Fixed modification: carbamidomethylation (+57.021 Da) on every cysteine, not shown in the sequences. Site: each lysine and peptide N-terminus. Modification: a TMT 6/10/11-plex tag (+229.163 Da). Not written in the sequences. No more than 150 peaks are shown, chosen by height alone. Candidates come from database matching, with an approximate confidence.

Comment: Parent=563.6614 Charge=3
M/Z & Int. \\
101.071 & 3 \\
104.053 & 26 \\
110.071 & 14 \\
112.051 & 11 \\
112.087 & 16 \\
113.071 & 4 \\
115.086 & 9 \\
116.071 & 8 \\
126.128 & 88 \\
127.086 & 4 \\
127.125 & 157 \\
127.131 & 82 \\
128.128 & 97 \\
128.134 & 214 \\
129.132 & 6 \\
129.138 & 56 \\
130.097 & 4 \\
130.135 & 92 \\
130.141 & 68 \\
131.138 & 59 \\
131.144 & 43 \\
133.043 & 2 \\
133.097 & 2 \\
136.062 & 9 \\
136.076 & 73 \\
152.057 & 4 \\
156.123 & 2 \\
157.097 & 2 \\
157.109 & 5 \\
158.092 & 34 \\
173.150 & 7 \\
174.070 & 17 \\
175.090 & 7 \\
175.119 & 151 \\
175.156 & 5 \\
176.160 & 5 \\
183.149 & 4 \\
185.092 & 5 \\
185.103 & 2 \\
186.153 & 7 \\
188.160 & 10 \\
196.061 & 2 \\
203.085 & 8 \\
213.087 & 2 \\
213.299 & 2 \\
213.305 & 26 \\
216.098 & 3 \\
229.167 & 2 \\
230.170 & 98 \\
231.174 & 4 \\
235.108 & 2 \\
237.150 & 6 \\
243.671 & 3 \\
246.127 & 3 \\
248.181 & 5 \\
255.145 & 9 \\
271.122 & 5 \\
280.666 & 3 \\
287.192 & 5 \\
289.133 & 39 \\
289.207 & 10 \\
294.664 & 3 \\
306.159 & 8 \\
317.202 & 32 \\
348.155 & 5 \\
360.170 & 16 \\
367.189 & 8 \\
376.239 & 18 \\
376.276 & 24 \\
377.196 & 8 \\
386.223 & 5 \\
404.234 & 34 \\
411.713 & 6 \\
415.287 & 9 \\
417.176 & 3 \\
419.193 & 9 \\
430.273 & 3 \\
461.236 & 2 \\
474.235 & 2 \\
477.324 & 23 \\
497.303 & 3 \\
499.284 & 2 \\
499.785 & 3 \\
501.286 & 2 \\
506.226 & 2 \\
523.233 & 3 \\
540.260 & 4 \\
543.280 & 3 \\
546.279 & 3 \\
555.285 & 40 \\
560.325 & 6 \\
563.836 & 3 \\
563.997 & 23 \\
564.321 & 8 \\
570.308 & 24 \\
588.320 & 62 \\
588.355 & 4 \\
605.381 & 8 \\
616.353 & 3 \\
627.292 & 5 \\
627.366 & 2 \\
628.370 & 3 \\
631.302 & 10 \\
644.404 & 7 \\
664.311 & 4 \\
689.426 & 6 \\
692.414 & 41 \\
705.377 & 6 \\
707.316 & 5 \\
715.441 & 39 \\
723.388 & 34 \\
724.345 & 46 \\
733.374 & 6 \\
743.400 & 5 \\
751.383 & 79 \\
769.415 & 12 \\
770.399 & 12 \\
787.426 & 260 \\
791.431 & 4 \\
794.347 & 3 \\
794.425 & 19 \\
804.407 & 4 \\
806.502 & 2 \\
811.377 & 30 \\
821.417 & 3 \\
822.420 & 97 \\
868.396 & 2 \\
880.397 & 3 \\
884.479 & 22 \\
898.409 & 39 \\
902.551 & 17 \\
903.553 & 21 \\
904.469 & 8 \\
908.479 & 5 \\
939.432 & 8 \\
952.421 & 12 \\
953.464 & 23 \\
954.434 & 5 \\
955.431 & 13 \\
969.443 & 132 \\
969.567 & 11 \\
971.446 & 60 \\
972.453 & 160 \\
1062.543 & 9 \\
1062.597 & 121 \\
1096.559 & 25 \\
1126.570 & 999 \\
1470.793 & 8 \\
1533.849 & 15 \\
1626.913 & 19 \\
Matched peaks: 376.28: y1 +K, 477.32: y2 +T, 605.38: y3 +Q, 692.41: y4 +S, 902.55: y6 +PI, 787.43: b5, 884.48: b6 +P, 499.28: b7(2+) +I, 588.36: y3-17, 497.30: b2-17, 769.42: b5-18, 770.40: b5-17, 101.07: imm(Q), 112.09: imm(R-17), 230.17: intact tag, 126.13: reporter ion, 127.13: reporter ion, 127.13: reporter ion, 128.13: reporter ion, 128.13: reporter ion, 129.13: reporter ion, 129.14: reporter ion, 130.14: reporter ion, 130.14: reporter ion, 131.14: reporter ion, 131.14: reporter ion, 231.17: intact tag 13C
Putative IDs:
1. RQGTDPISQTK - 0.90
Mods: only the fixed ones | Chemical formula: C66[13C]8H127N19[15N]2O23 | Error: +0.1 ppm | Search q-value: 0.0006 | Protein match: Kinesin light chain 4 (KLC4, Q9NSK0) | Species: Homo sapiens | Stretches of unproven order: R1-D5

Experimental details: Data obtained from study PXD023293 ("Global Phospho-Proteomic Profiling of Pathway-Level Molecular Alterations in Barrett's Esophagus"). Species: Homo sapiens. Sample details: material: esophageal biopsy; multiplexed: Barrett's esophagus, paired adjacent normal and non-Barrett's control biopsies. The proteins were cleaved with trypsin. Analysis was carried out on Q Exactive HF-X. Fragments with a clear isotope pattern were recalculated as singly charged ions.